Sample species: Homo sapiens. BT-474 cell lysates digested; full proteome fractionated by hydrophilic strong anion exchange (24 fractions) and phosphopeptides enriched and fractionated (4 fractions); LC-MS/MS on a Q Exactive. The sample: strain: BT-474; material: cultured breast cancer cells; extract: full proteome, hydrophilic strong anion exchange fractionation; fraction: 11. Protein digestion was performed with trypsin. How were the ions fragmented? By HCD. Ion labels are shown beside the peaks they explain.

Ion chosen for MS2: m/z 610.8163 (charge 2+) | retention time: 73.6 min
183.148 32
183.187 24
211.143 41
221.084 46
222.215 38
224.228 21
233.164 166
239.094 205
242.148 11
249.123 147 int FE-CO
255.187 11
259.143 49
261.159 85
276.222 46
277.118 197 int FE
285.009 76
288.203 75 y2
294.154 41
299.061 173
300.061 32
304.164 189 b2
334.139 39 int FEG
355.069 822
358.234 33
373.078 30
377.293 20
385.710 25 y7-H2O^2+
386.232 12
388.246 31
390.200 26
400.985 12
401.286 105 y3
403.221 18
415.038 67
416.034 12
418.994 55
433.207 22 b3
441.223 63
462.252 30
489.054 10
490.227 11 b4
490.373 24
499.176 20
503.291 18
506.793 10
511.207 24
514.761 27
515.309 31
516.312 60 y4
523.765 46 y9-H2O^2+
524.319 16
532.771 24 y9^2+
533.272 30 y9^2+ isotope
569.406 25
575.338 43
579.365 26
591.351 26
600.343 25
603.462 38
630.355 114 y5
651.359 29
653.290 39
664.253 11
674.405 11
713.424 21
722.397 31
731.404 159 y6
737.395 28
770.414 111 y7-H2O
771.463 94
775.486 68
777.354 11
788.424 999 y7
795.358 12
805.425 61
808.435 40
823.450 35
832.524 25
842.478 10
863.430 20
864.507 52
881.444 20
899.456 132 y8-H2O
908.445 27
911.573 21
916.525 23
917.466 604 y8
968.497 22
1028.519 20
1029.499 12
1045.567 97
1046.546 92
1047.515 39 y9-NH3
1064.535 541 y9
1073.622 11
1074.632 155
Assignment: (carb)-IFEGTNDILR
Assignment confidence: 99%
Modified residues: carbamylation on the N-terminus | Elemental formula: C53H85N15O18 | Calculated monoisotopic mass: 1219.6197 Da | Precursor error: -1.4 ppm | Matched intensity: 49% | Cleavages seen: 8 of 9 | Protein: Very long-chain specific acyl-CoA dehydrogenase, mitochondrial (ACADVL, P49748) | Protein positions: 460-469 | Precursor neutral mass: 1219.618 Da